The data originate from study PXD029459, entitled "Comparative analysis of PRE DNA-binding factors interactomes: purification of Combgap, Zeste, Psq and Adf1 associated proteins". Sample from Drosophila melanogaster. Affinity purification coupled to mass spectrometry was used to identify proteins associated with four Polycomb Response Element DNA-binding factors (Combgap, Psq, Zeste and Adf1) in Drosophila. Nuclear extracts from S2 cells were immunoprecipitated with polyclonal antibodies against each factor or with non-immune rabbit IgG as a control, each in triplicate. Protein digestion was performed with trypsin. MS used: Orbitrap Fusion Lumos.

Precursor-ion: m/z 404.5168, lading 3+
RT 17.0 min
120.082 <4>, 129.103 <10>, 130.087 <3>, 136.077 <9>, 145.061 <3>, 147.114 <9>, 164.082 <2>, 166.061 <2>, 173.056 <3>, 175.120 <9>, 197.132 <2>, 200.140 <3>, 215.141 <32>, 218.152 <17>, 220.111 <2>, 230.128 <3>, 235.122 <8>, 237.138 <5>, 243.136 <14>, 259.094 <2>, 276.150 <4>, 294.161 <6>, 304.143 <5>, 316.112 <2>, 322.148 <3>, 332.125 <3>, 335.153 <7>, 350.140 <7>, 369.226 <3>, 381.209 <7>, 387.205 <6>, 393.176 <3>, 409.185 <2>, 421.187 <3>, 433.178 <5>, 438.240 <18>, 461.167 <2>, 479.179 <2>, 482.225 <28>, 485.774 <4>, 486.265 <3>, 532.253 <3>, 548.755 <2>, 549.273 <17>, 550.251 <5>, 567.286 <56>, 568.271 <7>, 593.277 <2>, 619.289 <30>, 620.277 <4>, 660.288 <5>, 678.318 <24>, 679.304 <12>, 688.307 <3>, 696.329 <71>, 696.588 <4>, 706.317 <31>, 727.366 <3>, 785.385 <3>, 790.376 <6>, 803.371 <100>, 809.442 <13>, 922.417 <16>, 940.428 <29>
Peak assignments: {"175.120": "y1+ +R", "335.153": "y2+ +C(cam)", "482.225": "y3+ +F", "619.289": "y4+ +H", "706.317": "y5+ +S", "803.371": "y6+ +P", "940.428": "y7+ +H", "548.755": "y9++ +GV", "173.056": "b2+ +N(deam)G", "409.185": "b4+ +VH", "593.277": "b6+ +PS", "688.307": "y5-H2O+", "393.176": "y6-H2O++", "922.417": "y7-H2O+", "145.061": "a2+", "294.161": "GVH internal", "120.082": "imm F"}
Match: N(deam)GVHPSHFC(cam)R
Chance of being right: 98%
Elemental formula: C51H74N18O15S
Calculated mass: 1210.5302 Da
Mass error: -1.3 ppm
Explained intensity: 39%
Backbone bonds with an ion: 9 of 9
Precursor neutral mass: 1210.529 Da